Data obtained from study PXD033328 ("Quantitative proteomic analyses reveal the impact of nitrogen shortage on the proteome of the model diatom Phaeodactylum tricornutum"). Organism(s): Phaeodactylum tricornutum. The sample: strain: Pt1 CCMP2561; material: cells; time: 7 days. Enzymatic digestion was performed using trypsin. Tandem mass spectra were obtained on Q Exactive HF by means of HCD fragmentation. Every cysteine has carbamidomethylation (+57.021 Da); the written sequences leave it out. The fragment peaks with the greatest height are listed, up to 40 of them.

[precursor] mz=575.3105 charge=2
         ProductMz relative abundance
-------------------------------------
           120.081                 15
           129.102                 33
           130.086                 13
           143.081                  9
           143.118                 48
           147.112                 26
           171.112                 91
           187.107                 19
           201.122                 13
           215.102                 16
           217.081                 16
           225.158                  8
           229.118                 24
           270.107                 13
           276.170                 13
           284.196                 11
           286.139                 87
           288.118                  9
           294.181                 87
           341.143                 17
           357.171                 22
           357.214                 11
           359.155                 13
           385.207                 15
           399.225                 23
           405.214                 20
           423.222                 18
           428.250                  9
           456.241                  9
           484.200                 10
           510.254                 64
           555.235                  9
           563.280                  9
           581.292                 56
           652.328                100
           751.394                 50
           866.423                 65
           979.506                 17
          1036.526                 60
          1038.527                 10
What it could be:
1) IGLDVAASEFK, 0.99
Modified residues: none; Formula: C52H84N12O17; Theoretical neutral mass: 1148.6077 Da; Intensity explained: 91%; Backbone bonds with an ion: 10 of 10; Source protein: phosphopyruvate hydratase (Q5WQL9); Protein positions: 226-236; Residues the ladder does not order: none
Fragment ions:
147.112	y1+
294.181	y2+
423.222	y3+
510.254	y4+
581.292	y5+
652.328	y6+
751.394	y7+
866.423	y8+
979.506	y9+
1036.526	y10+
171.112	b2+
284.196	b3+
399.225	b4+
129.102	y1-H2O+
130.086	y1-NH3+
276.170	y2-H2O+
405.214	y3-H2O+
563.280	y5-H2O+
143.118	a2+
143.081	internal AA
187.107	internal DV-CO
201.122	internal LD-CO
215.102	internal DV
217.081	internal SE
229.118	internal LD
270.107	internal ASE-H2O
286.139	internal GLD
288.118	internal ASE
359.155	internal AASE
385.207	internal GLDV
120.081	imm(F)